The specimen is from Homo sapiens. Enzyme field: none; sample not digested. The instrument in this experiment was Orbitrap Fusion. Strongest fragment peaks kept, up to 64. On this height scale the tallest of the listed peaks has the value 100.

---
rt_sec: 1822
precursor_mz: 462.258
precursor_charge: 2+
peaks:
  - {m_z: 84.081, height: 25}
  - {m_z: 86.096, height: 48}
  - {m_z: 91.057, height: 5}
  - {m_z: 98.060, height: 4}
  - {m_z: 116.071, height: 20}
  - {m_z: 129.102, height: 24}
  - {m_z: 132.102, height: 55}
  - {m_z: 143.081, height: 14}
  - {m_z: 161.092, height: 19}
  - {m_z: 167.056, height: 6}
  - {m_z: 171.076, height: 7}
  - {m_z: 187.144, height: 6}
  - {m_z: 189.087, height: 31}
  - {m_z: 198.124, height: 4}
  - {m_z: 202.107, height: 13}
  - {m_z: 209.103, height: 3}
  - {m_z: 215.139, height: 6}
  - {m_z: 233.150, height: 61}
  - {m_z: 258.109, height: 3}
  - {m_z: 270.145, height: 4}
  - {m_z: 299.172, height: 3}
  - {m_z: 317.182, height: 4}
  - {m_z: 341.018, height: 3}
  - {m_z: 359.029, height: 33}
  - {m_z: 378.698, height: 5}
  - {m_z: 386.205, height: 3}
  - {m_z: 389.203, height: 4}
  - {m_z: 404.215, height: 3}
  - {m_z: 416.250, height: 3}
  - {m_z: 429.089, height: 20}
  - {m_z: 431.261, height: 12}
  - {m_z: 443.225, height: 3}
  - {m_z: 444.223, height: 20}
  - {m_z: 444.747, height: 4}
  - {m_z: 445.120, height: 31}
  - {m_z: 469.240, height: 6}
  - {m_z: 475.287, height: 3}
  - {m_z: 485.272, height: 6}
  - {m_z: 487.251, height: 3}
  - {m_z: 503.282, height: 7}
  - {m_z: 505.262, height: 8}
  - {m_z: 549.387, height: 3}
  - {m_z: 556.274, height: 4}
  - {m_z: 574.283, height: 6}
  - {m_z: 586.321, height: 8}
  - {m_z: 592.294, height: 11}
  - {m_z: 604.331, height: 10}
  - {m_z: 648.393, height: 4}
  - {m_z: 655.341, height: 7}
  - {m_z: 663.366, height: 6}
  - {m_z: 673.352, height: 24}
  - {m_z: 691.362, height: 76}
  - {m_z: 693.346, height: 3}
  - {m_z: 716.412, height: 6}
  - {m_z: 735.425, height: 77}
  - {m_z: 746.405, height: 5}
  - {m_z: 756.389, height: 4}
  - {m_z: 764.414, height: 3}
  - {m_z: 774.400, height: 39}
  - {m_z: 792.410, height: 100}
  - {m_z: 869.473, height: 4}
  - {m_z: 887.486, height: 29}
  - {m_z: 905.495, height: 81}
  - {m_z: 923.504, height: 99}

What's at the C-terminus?
Leucine or isoleucine, symbol L/I.

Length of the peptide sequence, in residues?
Number of residues: 9.

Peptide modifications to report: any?
No modification to report.

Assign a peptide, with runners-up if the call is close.
STSKTSVTL (confident, 99%)

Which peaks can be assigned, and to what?
* 132.10 = y1+
* 233.15 = y2+
* 648.39 = y6+
* 735.43 = y7+
* 189.09 = b2+
* 404.22 = b4+
* 505.26 = b5+
* 592.29 = b6+
* 691.36 = b7+
* 792.41 = b8+
* 215.14 = y2-H2O+
* 171.08 = b2-H2O+
* 258.11 = b3-H2O+
* 386.21 = b4-H2O+
* 487.25 = b5-H2O+
* 574.28 = b6-H2O+
* 673.35 = b7-H2O+
* 774.40 = b8-H2O+
* 161.09 = a2+
* 663.37 = a7+
* 764.41 = a8+
* 923.50 = prec+
* 299.17 = int TSK-H2O
* 317.18 = int TSK
* 389.20 = int TSVT
* 416.25 = int KTSV
* 84.08 = Imm-K-NH3
* 86.10 = Imm-L/I

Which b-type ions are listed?
b2, b4, b5, b6, b7 and b8.